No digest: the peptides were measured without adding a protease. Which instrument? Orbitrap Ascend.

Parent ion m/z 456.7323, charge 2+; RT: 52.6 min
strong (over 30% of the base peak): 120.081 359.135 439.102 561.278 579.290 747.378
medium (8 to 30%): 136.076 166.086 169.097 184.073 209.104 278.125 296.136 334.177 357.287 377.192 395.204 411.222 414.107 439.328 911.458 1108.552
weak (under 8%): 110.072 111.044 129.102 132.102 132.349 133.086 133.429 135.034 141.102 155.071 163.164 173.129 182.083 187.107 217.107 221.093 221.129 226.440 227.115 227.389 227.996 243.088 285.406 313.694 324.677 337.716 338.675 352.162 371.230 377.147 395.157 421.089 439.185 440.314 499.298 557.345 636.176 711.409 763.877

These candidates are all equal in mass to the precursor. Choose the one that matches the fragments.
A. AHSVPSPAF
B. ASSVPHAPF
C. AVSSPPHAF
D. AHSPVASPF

The answer is A, AHSVPSPAF.

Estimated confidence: 99%
What each peak is:
166.086  y1
334.177  y3
209.104  b2
296.136  b3
395.204  b4
579.290  b6
338.675  b7^2+
747.378  b8
278.125  b3-18
377.192  b4-18
561.278  b6-18
141.102  internal PA-28
169.097  internal PA
187.107  internal SV
110.072  H immonium
120.081  F immonium